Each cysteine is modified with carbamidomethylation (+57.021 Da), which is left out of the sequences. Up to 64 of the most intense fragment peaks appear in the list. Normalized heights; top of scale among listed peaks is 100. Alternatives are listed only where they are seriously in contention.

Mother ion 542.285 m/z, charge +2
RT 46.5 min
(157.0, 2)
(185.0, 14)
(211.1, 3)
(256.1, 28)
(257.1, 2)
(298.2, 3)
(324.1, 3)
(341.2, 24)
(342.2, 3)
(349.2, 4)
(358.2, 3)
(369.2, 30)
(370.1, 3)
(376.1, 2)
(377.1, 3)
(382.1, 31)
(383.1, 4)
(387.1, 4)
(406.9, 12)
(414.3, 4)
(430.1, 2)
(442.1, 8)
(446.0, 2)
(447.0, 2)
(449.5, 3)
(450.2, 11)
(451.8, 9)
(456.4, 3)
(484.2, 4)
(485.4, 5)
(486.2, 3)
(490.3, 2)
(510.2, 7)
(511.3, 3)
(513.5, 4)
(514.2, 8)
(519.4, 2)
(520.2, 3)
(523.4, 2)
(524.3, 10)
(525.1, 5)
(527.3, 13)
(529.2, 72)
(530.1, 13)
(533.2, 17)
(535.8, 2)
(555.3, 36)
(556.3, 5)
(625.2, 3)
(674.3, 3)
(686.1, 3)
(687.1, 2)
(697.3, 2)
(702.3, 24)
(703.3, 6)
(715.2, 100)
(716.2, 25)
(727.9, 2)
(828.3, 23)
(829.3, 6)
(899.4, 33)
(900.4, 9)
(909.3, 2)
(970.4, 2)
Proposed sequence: LAALWFPEH
Probability: 0.99
Mods: none; Molecular formula: C54H74N12O12; Monoisotopic mass: 1082.5549 Da; Explained intensity: 79%; Bonds covered: 6 of 8; Peptide ends: one end was not made by the enzyme
Fragment ions: 715.2: y5 | 529.2: y4 | 555.3: b5 | 899.4: y7 | 382.1: y3 | 369.2: b4 | 256.1: b3 | 716.2: y5 isotope | 341.2: a4 | 702.3: b6 | 828.3: y6 | 533.2: precursor-H2O 2+ | 185.0: b2 | 527.3: a5 | 530.1: y4 isotope | 450.2: y7 2+ | 900.4: y7 isotope | 829.3: y6 isotope | 703.3: b6 isotope | 556.3: b5 isotope | 383.1: y3 isotope | 674.3: a6 | 370.1: b4 isotope | 358.2: y5 2+ | 970.4: y8 | 697.3: y5-H2O | 157.0: a2

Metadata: Sample details: run type: standard; material: synthetic tryptic peptide pool. Acquired on Orbitrap Fusion ETD with CID. Low-resolution MS/MS; allow 0.5 m/z on fragment masses. No biological sample was used; the peptides were synthesised.